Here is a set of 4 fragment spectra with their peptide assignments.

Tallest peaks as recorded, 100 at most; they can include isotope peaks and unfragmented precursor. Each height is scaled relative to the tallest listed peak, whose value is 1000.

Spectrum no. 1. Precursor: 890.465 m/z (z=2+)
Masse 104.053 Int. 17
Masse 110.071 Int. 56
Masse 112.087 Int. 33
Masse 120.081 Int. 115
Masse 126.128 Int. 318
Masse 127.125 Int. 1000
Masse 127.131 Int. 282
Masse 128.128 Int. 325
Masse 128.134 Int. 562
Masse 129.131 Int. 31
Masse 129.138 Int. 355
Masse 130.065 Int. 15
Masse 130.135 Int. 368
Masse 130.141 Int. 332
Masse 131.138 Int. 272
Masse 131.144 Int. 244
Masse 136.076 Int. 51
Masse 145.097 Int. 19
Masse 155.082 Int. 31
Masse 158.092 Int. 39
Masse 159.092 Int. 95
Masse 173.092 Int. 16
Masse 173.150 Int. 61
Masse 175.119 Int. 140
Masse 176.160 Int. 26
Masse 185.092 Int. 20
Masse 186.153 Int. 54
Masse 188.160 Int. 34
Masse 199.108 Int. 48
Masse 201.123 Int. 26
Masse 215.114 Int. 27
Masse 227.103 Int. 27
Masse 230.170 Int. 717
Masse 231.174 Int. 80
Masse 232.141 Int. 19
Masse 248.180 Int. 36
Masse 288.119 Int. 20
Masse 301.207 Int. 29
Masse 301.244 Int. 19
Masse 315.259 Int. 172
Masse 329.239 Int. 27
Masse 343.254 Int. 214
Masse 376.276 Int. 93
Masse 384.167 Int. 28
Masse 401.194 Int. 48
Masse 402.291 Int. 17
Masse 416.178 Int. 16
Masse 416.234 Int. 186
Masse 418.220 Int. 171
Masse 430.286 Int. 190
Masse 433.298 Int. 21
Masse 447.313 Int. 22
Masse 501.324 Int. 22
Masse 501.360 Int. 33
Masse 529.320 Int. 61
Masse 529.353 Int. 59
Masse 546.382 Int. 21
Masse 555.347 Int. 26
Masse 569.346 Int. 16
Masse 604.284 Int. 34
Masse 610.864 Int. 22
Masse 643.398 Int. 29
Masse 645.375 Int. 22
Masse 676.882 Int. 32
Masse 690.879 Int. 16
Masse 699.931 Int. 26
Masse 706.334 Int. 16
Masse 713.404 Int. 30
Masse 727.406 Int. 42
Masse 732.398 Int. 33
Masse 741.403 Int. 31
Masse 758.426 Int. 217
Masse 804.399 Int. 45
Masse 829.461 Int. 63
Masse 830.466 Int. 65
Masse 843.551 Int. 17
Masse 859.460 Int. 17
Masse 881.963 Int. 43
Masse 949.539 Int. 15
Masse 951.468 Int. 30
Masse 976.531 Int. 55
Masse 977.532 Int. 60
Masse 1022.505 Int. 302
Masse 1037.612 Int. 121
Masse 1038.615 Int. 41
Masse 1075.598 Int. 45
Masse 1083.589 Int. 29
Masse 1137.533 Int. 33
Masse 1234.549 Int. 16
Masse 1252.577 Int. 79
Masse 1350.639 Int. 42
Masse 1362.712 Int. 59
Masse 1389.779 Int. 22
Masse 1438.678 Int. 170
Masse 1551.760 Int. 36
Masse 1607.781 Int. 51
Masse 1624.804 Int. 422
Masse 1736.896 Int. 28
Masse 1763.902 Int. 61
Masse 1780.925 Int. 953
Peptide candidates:
#1 [TMT6plex]-LSVNDAFVTGEWGR [very high]
PTMs: a TMT 6/10/11-plex tag on the N-terminus; Bond coverage: 12 of 13; Source protein: Peroxiredoxin-5, mitochondrial (PRDX5, P30044); Neutral mass: 1778.915 Da; Cleavage: one end was not made by the enzyme
Matched peaks: 175.119: y1 +R | 232.141: y2 +G | 418.220: y3 +W | 604.284: y5 +GE | 804.399: y7 +VT | 951.468: y8 +F | 1022.505: y9 +A | 1137.533: y10 +D | 1350.639: y12 +VN | 343.254: b1 +[TMT6plex]-L | 430.286: b2 +S | 529.353: b3 +V | 643.398: b4 +N | 758.426: b5 +D | 829.461: b6 +A | 976.531: b7 +F | 1075.598: b8 +V | 1362.712: b11 +TGE | 158.092: y1-NH3 | 215.114: y2-NH3 | 401.194: y3-NH3 | 1234.549: y11-NH3 | 741.403: b5-NH3 | 315.259: a1 | 402.291: a2 | 501.360: a3 | 288.119: internal TGE | 416.178: internal SVND | 112.087: immonium R-NH3 | 120.081: immonium F | 159.092: immonium W | 230.170: intact tag | 126.128: tag reporter | 127.125: tag reporter | 127.131: tag reporter | 128.128: tag reporter | 128.134: tag reporter | 129.131: tag reporter | 129.138: tag reporter | 130.135: tag reporter | 130.141: tag reporter | 131.138: tag reporter | 131.144: tag reporter | 231.174: intact tag isotope | 830.466: b6 isotope | 977.532: b7 isotope

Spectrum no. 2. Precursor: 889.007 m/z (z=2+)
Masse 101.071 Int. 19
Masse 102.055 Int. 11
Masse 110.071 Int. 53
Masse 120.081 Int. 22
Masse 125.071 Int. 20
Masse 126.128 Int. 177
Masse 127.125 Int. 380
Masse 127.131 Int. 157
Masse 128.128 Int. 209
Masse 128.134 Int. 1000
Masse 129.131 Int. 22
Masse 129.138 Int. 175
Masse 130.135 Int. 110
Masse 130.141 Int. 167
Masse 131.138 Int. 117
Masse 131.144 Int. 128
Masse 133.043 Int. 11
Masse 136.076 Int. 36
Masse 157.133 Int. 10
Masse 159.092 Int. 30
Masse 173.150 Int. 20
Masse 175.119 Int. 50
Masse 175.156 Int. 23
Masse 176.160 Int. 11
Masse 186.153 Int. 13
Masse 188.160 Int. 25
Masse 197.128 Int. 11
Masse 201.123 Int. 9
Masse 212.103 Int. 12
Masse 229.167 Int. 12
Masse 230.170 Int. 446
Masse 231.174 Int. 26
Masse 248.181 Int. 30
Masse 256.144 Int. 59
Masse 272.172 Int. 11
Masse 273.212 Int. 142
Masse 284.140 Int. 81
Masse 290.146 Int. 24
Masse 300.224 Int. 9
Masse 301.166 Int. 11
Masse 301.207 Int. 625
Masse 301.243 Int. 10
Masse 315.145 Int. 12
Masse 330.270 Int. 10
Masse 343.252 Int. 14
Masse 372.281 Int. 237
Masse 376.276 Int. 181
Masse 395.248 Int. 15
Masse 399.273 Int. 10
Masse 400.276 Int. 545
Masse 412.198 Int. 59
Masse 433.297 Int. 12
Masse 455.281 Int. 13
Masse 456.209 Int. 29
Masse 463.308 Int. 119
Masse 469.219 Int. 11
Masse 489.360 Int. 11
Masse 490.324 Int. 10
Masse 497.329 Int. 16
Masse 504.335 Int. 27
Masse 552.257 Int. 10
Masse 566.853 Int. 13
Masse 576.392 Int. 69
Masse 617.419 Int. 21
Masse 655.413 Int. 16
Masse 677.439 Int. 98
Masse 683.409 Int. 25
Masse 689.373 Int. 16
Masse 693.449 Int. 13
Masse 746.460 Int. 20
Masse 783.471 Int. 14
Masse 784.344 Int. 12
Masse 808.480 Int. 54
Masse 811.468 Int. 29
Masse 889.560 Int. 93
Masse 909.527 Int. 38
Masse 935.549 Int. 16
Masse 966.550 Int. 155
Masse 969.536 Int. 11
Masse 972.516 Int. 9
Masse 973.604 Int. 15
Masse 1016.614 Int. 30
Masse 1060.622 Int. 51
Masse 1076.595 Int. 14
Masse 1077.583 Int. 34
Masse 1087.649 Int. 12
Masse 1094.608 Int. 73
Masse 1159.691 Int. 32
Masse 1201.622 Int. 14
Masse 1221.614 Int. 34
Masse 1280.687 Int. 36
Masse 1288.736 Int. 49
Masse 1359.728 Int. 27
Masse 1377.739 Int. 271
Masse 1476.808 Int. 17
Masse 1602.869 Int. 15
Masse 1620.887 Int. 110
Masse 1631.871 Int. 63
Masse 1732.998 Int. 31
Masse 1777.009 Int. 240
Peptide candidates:
#1 [TMT6plex]-AVPWQGTMTLSK[TMT6plex] [very high]
PTMs: a TMT 6/10/11-plex tag on the N-terminus and a TMT 6/10/11-plex tag on K12; Bond coverage: 11 of 11; Source protein: Cystatin-C (CST3, P01034); Neutral mass: 1775.999 Da; Cleavage: one end was not made by the enzyme
Matched peaks: 376.276: y1 +K[TMT6plex] | 463.308: y2 +S | 576.392: y3 +L | 677.439: y4 +T | 808.480: y5 +M | 909.527: y6 +T | 966.550: y7 +G | 1094.608: y8 +Q | 1280.687: y9 +W | 1377.739: y10 +P | 689.373: y10++ | 1476.808: y11 +V | 301.207: b1 +[TMT6plex]-A | 400.276: b2 +V | 497.329: b3 +P | 683.409: b4 +W | 811.468: b5 +Q | 969.536: b7 +GT | 1201.622: b9 +MT | 1076.595: y8-H2O | 1077.583: y8-NH3 | 1359.728: y10-H2O | 273.212: a1 | 372.281: a2 | 655.413: a4 | 783.471: a5 | 1777.009: prec | 197.128: internal VP | 201.123: internal LS | 256.144: internal PW-CO | 284.140: internal PW | 315.145: internal WQ | 412.198: internal PWQ | 469.219: internal PWQG | 101.071: immonium Q | 159.092: immonium W | 230.170: intact tag | 126.128: tag reporter | 127.125: tag reporter | 127.131: tag reporter | 128.128: tag reporter | 128.134: tag reporter | 129.131: tag reporter | 129.138: tag reporter | 130.135: tag reporter | 130.141: tag reporter | 131.138: tag reporter | 131.144: tag reporter | 231.174: intact tag isotope

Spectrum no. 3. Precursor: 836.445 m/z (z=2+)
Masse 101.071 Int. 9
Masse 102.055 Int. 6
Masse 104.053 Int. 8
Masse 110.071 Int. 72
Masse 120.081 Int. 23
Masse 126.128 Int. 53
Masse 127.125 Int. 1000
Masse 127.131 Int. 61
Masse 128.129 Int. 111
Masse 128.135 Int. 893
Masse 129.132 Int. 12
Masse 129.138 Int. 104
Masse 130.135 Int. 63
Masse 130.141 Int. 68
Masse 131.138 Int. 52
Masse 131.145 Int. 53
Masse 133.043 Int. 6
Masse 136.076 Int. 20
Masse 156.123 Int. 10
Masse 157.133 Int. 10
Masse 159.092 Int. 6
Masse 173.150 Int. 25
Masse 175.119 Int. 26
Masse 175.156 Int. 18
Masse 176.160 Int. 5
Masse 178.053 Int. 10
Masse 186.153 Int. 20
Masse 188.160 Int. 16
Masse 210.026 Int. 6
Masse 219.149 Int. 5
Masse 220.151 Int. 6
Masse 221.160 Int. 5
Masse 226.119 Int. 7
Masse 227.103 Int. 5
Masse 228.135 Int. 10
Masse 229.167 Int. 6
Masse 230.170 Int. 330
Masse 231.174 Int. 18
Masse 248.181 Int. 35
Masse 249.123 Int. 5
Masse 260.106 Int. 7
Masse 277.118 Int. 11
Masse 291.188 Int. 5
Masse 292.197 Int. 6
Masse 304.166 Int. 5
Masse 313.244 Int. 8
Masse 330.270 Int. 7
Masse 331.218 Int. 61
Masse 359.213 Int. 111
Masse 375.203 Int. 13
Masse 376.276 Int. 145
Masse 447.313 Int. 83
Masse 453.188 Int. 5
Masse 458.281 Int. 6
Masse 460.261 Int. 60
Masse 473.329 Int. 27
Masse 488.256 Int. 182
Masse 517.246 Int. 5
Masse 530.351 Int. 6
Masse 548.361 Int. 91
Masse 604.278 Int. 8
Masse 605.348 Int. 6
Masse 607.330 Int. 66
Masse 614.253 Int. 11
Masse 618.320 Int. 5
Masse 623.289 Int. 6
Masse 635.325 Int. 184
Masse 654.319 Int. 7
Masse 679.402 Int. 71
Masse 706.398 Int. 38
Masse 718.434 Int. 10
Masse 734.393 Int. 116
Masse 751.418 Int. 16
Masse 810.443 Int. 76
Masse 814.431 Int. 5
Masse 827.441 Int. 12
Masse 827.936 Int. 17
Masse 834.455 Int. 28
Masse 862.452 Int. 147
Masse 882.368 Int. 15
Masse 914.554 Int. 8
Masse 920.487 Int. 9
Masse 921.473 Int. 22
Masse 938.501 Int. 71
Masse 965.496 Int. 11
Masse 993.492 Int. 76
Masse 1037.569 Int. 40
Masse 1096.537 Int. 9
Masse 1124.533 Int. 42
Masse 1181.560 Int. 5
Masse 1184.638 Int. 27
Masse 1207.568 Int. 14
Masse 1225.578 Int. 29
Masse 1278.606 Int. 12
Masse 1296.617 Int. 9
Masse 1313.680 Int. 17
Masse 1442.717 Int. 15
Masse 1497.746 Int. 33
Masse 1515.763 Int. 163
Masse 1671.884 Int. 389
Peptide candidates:
#1 [TMT6plex]-EEFVQMMTAK[TMT6plex] [very high]
PTMs: a TMT 6/10/11-plex tag on the N-terminus and a TMT 6/10/11-plex tag on K10; Bond coverage: 9 of 9; Source protein: Calmodulin-1 (CALM1, P0DP23); Neutral mass: 1670.875 Da; Cleavage: one end was not made by the enzyme
Matched peaks: 376.276: y1 +K[TMT6plex] | 447.313: y2 +A | 548.361: y3 +T | 679.402: y4 +M | 810.443: y5 +M | 938.501: y6 +Q | 1037.569: y7 +V | 1184.638: y8 +F | 1313.680: y9 +E | 359.213: b1 +[TMT6plex]-E | 488.256: b2 +E | 635.325: b3 +F | 734.393: b4 +V | 862.452: b5 +Q | 993.492: b6 +M | 1124.533: b7 +M | 1225.578: b8 +T | 1296.617: b9 +A | 530.351: y3-H2O | 920.487: y6-H2O | 921.473: y6-NH3 | 1207.568: b8-H2O | 1278.606: b9-H2O | 331.218: a1 | 460.261: a2 | 607.330: a3 | 706.398: a4 | 834.455: a5 | 965.496: a6 | 1096.537: a7 | 827.441: prec-H2O++ | 827.936: prec-NH3++ | 1671.884: prec | 228.135: internal VQ | 249.123: internal EF-CO | 260.106: internal QM | 277.118: internal EF | 375.203: internal FVQ | 101.071: immonium Q | 102.055: immonium E | 104.053: immonium M | 120.081: immonium F | 230.170: intact tag | 126.128: tag reporter | 127.125: tag reporter | 127.131: tag reporter | 128.129: tag reporter | 128.135: tag reporter | 129.132: tag reporter | 129.138: tag reporter | 130.135: tag reporter | 130.141: tag reporter | 131.138: tag reporter | 131.145: tag reporter | 231.174: intact tag isotope

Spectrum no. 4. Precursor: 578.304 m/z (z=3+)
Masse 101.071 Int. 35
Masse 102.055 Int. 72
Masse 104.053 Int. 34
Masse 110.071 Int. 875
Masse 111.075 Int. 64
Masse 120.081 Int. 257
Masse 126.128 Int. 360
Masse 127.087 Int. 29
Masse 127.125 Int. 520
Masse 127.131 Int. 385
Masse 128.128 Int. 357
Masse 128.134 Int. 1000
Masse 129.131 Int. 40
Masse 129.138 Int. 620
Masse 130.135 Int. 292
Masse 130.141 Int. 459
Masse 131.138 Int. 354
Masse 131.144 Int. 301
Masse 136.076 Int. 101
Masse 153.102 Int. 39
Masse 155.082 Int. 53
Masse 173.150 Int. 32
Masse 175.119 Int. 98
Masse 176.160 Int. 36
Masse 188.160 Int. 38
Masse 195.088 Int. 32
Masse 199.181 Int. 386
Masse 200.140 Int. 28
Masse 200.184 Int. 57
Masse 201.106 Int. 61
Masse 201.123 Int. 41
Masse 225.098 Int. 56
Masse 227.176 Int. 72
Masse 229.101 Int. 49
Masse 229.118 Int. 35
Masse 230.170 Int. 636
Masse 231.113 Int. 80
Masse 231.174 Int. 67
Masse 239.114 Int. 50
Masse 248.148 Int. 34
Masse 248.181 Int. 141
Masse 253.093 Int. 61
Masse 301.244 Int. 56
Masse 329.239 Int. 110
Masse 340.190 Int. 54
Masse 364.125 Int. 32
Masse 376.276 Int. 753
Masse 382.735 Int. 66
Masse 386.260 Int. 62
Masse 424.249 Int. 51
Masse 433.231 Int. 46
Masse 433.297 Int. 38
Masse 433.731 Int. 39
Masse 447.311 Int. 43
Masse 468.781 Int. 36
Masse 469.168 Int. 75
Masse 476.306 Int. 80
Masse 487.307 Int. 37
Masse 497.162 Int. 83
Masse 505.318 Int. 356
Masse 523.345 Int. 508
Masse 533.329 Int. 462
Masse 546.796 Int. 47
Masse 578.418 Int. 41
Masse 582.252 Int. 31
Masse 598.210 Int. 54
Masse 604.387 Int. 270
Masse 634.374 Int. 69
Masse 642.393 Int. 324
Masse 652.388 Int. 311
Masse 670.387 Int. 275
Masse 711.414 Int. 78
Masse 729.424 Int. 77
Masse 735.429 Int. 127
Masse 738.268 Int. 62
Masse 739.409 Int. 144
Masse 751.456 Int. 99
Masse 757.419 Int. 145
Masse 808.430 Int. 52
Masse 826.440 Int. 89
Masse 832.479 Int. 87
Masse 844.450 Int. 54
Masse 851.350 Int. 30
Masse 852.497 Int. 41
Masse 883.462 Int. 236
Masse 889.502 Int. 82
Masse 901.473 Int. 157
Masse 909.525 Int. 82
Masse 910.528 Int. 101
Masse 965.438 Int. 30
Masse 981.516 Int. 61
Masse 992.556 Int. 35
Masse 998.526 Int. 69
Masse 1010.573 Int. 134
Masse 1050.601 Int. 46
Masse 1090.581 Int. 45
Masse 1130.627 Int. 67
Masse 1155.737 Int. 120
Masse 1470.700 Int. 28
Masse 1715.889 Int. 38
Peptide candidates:
#1 LLDEDHTGTVEFK[TMT6plex] [very high]
PTMs: a TMT 6/10/11-plex tag on K13; Bond coverage: 8 of 12; Source protein: Cornulin (CRNN, Q9UBG3); Neutral mass: 1731.890 Da
Matched peaks: 376.276: y1 +K[TMT6plex] | 523.345: y2 +F | 652.388: y3 +E | 751.456: y4 +V | 852.497: y5 +T | 909.525: y6 +G | 1010.573: y7 +T | 227.176: b2 +LL | 634.374: y3-H2O | 992.556: y7-H2O | 199.181: a2 | 497.162: internal DEDH | 102.055: immonium E | 110.071: immonium H | 120.081: immonium F | 230.170: intact tag | 126.128: tag reporter | 127.125: tag reporter | 127.131: tag reporter | 128.128: tag reporter | 128.134: tag reporter | 129.131: tag reporter | 129.138: tag reporter | 130.135: tag reporter | 130.141: tag reporter | 131.138: tag reporter | 131.144: tag reporter | 111.075: immonium H isotope | 200.184: a2 isotope | 231.174: intact tag isotope

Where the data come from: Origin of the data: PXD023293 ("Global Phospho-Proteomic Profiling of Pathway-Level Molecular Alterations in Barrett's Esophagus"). Derived from Homo sapiens. Protein cleavage by trypsin. Instrument of acquisition: Q Exactive HF-X. Fragments with a clear isotope pattern were recalculated as singly charged ions.